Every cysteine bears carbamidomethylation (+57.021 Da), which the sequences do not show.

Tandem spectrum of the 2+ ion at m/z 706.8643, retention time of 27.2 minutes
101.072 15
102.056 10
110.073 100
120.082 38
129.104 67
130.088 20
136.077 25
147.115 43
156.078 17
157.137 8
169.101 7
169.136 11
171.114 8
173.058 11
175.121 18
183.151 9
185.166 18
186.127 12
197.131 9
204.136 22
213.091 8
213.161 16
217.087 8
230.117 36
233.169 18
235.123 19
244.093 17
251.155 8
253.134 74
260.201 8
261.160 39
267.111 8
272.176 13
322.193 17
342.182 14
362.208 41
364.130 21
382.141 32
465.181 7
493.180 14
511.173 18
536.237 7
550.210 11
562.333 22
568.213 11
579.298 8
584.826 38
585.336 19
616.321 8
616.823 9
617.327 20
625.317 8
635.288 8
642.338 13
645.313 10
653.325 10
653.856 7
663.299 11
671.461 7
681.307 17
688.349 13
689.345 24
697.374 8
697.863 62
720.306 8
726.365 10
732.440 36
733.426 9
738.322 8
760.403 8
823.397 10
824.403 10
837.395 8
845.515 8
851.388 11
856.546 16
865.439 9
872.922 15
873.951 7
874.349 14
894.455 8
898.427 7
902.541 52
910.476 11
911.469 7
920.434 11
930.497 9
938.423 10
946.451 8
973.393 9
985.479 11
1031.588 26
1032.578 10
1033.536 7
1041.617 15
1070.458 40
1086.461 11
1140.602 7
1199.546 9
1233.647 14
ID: EDHEGLGISITGGK
Certainty: confident
Modified residues: none | Calculated monoisotopic mass: 1411.6943 Da | Error: +14.0 ppm | Matched intensity: 44% | From protein: Golgi-associated PDZ and coiled-coil motif-containing protein (GOPC, Q9HD26) | Species: Homo sapiens | Observed mass: 1411.714 Da
Fragment assignments:
- Imm-H, 110.073
- y1-18, 129.104
- precursor-18(2+), 697.863
- y10, 902.541
- y1, 147.115
- y4, 362.208
- y3, 261.160
- y12(2+), 584.826
- y8, 732.440
- b3, 382.141
- y11, 1031.588
- y2, 204.136
- y6, 562.333
- b3-18, 364.130
- y1-17, 130.088
- b4, 511.173
- b4-18, 493.180
- y13(2+), 642.338
- y2-18, 186.127
- b5, 568.213
- b9-18, 920.434
- b8, 851.388
- a1, 102.056
- b9, 938.423
- b7, 738.322
- y9, 845.515
- a2, 217.087
- b7-18, 720.306

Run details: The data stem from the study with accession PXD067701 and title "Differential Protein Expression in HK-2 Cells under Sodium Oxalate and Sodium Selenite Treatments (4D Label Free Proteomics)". The sample originates from Homo sapiens. The sample: strain: HK-2; material: cells. The protein sample was treated with trypsin for digestion. Spectra from Q Exactive, fragmentation method HCD.